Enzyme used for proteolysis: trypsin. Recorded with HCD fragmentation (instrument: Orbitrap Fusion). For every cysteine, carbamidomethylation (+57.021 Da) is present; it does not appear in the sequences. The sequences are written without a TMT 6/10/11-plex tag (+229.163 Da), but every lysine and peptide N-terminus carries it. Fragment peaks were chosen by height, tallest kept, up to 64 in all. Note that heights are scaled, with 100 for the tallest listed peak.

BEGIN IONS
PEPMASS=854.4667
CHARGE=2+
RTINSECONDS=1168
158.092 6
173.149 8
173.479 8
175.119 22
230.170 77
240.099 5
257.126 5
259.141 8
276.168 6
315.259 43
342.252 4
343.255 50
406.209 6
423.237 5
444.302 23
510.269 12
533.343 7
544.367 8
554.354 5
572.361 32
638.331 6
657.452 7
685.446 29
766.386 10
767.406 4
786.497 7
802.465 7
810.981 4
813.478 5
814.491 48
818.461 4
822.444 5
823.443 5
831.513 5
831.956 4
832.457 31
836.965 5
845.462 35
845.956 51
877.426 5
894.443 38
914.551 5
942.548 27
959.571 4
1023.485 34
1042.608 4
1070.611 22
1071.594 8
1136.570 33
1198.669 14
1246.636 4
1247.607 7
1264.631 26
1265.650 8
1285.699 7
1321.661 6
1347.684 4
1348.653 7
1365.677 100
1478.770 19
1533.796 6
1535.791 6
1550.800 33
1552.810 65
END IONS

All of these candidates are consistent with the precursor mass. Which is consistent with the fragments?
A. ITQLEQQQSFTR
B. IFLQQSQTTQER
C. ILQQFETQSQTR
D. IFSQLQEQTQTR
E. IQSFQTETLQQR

A, sequence ITQLEQQQSFTR. Ion matches (b and y): 20 for A, 4 for B, 5 for C, 5 for D and 4 for E.

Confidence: very high
Fragment matches:
y1	175.119
y2	276.168
y3	423.237
y4	510.269
y5	638.331
y6	766.386
y7	894.443
y8	1023.485
y9	1136.570
y10	1264.631
y11	1365.677
b1	343.255
b2	444.302
b3	572.361
b4	685.446
b5	814.491
b6	942.548
b7	1070.611
b8	1198.669
b9	1285.699
y1-17	158.092
y2-17	259.141
y3-17	406.209
y7-17	877.426
y10-17	1247.607
y11-17	1348.653
b3-18	554.354
a1	315.259
a3	544.367
a4	657.452
a5	786.497
a6	914.551
a7	1042.608
parent-18^2	845.462
parent-17^2	845.956
int(QQ)	257.126
whole tag	230.170